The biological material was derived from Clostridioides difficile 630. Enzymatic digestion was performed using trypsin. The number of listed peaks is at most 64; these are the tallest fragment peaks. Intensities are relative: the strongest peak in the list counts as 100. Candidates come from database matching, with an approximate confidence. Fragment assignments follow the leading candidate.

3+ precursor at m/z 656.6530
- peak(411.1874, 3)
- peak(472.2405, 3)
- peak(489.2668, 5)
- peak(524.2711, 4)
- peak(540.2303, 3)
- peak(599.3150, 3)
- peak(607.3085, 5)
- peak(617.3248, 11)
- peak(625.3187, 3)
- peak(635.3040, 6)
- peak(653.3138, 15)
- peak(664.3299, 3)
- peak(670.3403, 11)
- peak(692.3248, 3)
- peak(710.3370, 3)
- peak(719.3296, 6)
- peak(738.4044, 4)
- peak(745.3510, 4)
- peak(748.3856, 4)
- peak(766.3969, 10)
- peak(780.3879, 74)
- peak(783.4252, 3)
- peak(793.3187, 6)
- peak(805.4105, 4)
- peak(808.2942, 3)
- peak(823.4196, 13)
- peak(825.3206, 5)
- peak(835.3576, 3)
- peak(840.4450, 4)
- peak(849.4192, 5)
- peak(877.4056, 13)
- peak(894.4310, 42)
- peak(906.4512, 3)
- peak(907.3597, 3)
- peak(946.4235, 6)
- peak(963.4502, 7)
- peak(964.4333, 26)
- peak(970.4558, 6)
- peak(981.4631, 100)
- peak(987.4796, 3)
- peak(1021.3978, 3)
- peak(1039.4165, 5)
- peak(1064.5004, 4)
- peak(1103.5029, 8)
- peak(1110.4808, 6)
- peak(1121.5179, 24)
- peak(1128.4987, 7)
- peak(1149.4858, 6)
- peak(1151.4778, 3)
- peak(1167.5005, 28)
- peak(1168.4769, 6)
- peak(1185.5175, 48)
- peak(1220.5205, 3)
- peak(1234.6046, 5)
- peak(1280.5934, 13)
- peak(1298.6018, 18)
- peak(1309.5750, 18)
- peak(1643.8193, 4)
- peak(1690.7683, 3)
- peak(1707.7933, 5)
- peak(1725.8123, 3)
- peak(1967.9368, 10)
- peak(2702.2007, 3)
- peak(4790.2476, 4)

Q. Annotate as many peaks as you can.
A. y4 at 489.2668, y5 +Q at 617.3248, y6 +Y at 780.3879, y7 +N at 894.4310, y8 +S at 981.4631, y9 +M[+15.9949] at 1128.4987, y10 +G at 1185.5175, y11 +L at 1298.6018, y15 at 1725.8123, b6 at 670.3403, b7 +L at 783.4252, b8 +G at 840.4450, b9 +M[+15.9949] at 987.4796, y4-NH3 at 472.2405, y5-H2O at 599.3150, y7-NH3 at 877.4056, y8-H2O at 963.4502, y8-NH3 at 964.4333, y9-CH4SO at 1064.5004, y9-H2O at 1110.4808, y10-CH4SO at 1121.5179, y10-H2O at 1167.5005, y11-CH4SO at 1234.6046, y11-H2O at 1280.5934, y15-H2O at 1707.7933, b5-NH3 at 524.2711, b6-NH3 at 653.3138, b7-NH3 at 766.3969, b8-NH3 at 823.4196, b9-NH3 at 970.4558, prec at 1967.9368

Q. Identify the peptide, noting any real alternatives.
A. LEIANELGM[+15.9949]SNYQQVDK - 99%

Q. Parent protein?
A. Small, acid-soluble spore protein alpha (sspA, Q183C2), residues 24 to 40.

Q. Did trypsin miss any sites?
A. No, none.

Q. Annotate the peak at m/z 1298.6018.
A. m/z 1298.6018 is assigned as y11, that is, the last 11 residues (LGMSNYQQVDK), charge 1+.